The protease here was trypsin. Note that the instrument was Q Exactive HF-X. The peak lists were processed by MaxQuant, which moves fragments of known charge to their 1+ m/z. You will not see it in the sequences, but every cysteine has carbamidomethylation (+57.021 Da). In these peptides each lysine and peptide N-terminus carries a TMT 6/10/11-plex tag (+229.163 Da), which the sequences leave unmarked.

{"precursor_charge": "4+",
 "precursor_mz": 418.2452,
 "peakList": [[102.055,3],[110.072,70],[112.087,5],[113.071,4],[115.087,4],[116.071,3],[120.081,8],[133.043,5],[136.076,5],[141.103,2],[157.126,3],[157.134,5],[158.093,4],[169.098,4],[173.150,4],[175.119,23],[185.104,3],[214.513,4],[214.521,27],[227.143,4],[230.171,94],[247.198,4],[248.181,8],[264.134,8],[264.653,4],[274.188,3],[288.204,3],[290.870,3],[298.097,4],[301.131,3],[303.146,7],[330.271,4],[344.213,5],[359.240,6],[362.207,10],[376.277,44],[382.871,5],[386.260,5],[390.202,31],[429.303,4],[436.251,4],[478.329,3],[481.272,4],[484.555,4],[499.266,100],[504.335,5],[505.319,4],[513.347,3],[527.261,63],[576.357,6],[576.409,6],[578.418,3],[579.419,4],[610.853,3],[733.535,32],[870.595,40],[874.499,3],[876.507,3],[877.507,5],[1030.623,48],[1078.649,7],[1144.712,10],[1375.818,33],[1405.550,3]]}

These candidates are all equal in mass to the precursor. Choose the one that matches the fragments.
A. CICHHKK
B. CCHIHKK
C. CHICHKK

CHICHKK, labeled C. The b and y ion matches total 6 for A, 5 for B and 9 for C.

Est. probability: 99%
Peak identities: imm. H (110.072) | imm. C(cam) (133.043) | whole tag (230.171) | b2²⁺ (264.134) | y3³⁺ (290.870) | CH internal (298.097) | y4³⁺ (344.213) | a1 (362.207) | y1 (376.277) | b1 (390.202) | a2 (499.266) | b2 (527.261) | y2 (733.535) | y3 (870.595) | y4 (1030.623)